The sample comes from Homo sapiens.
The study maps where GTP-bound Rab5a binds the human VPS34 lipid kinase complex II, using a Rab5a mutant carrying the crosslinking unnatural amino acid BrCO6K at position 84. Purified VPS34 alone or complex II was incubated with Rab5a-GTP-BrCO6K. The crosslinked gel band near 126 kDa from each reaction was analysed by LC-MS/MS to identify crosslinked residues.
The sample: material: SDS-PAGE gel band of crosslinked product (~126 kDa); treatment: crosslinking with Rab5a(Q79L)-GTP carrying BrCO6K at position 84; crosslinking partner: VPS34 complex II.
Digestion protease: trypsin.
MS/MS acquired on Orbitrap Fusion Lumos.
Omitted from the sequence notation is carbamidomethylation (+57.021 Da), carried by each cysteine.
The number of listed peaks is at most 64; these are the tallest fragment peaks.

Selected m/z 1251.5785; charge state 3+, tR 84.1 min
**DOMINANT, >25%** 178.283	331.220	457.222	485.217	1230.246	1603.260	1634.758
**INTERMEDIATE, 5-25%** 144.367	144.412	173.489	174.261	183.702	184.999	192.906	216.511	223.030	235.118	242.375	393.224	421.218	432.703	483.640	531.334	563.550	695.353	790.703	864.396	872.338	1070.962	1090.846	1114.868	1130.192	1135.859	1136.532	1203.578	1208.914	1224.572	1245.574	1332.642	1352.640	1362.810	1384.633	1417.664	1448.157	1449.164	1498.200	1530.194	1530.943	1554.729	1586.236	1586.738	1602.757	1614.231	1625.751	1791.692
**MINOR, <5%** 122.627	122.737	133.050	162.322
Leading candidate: LSM(ox)HPLYQSWVIAAVQGNNEVSM(ox)WDMETGDRR (60%)
Identified fragments: y28-CH4SO++ isotope at 1603.260 | precursor-CH4SO+++ at 1230.246 | y28++ at 1634.758 | b4 at 485.217 | a4 at 457.222 | y2 at 331.220 | y28-CH4SO++ at 1602.757 | y27++ isotope at 1586.738 | y7++ at 432.703 | y7 at 864.396 | precursor-H2O+++ at 1245.574 | y25++ at 1448.157 | b4-CH4SO at 421.218 | b6 at 695.353 | y29+++ at 1135.859 | y27++ at 1586.236